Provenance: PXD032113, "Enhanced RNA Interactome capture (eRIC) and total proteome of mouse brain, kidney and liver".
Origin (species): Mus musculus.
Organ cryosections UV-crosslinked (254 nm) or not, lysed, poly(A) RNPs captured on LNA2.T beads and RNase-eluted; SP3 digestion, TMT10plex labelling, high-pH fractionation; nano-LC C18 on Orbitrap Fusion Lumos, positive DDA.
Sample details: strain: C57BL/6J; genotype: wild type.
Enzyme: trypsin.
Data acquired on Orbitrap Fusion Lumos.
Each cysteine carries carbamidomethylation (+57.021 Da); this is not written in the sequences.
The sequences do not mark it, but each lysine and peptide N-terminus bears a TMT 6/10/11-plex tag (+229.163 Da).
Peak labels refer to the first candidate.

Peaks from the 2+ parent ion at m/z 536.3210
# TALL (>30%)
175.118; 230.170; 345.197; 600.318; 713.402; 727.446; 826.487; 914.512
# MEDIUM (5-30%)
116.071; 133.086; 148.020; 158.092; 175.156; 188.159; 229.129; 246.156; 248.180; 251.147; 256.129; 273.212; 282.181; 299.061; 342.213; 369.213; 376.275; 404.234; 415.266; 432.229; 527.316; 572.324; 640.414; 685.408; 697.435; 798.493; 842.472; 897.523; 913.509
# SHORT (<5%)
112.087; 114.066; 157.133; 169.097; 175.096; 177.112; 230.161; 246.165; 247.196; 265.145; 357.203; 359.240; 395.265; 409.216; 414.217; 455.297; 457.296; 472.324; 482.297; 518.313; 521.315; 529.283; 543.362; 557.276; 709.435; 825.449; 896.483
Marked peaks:
mz,ion
175.118,y1 +R
246.156,y2 +A
359.240,y3 +I
472.324,y4 +L
543.362,y5 +A
640.414,y6 +P
727.446,y7 +S
345.197,b1 +D
432.229,b2 +S
529.283,b3 +P
600.318,b4 +A
713.402,b5 +L
826.487,b6 +I
897.523,b7 +A
158.092,y1-NH3
229.129,y2-NH3
342.213,y3-NH3
455.297,y4-NH3
709.435,y7-H2O
414.217,b2-H2O
404.234,a2
572.324,a4
685.408,a5
798.493,a6
527.316,parent-H2O^2
169.097,internal PA
256.129,internal SPA
282.181,internal PAL
369.213,internal SPAL
395.265,internal PALI
112.087,immonium R-NH3
230.170,intact tag
Assignment: DSPALIAR - 99%
Elemental formula: C44[13C]4H83N12[15N]O14; Calculated mass: 1070.6287 Da; Precursor mass error: -1.2 ppm; Bond coverage: 7 of 7; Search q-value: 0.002; From protein: Pentatricopeptide repeat-containing protein 2, mitochondrial (Ptcd2, Q8R3K3); Measured neutral mass: 1070.627 Da